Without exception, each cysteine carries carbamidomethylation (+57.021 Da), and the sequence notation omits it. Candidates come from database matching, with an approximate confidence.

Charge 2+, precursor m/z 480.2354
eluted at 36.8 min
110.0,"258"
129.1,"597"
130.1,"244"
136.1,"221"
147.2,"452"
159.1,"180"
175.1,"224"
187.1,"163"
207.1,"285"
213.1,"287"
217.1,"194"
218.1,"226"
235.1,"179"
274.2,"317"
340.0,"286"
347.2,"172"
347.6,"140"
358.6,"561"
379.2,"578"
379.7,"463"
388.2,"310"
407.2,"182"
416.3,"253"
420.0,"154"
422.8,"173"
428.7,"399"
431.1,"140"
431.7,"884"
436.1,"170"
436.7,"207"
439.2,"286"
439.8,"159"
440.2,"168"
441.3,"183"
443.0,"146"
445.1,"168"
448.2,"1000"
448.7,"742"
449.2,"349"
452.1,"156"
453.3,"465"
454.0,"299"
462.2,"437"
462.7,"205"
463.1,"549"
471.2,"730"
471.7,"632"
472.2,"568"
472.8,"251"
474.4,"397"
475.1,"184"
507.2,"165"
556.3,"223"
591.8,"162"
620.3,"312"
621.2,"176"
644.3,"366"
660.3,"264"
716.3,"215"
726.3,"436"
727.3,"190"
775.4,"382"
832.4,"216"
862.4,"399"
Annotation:
mz,ion
110.0,imm(H)
129.1,y1-H2O+
147.2,y1+
175.1,a2+
218.1,y2+
340.0,b3+
379.2,y7++
436.7,y8++
453.3,b4+
471.2,prec-H2O++
507.2,y5+
620.3,y6+
Candidates:
1) SDHLM(ox)AAAK (0.99)
Modified residues: oxidation on M5
Bond coverage: 6 of 8
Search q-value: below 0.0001
Protein match: Spindle and centriole-associated protein 1 (Spice1, Q8C804)
Position in protein: 111-119
Species: Mus musculus
Stretches of unproven order: M5-A7

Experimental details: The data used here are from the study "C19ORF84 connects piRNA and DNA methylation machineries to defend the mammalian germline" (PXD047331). The biological source of the sample is Mus musculus. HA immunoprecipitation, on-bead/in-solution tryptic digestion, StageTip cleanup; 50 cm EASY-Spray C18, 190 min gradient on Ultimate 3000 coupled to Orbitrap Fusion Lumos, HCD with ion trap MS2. Enzymatic digestion was performed using trypsin. Instrument: Orbitrap Fusion Lumos (fragmentation by HCD). Fragments were measured at unit resolution, so match them within 0.5 m/z.